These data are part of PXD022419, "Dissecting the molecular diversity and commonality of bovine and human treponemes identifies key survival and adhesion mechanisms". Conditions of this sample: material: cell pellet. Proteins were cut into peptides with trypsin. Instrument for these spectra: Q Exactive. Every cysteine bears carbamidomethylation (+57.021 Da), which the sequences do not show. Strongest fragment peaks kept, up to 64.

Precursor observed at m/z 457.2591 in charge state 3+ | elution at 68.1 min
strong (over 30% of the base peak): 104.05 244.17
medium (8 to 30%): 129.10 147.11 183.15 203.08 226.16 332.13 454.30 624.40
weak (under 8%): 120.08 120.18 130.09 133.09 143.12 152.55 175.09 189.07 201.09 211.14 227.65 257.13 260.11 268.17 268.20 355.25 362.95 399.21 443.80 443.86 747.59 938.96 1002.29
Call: MAEIGIMGIPIPK (very high)
Elemental formula: C62H108N14O16S2 | Explained intensity: 85% | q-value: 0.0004 | Residues whose order the peaks leave open: M1-A2, I4-M7, G8-I9, P10-I11
Interpreted peaks:
m/z 147.11: y1
m/z 244.17: y2
m/z 454.30: y4
m/z 227.65: y4^2+
m/z 624.40: y6
m/z 203.08: b2
m/z 332.13: b3
m/z 129.10: y1-H2O
m/z 130.09: y1-NH3
m/z 226.16: y2-H2O
m/z 175.09: a2
m/z 183.15: internal IP-CO
m/z 189.07: internal MG
m/z 201.09: internal AE
m/z 211.14: internal IP
m/z 268.17: internal GIP
m/z 399.21: internal MGIP
m/z 104.05: imm. M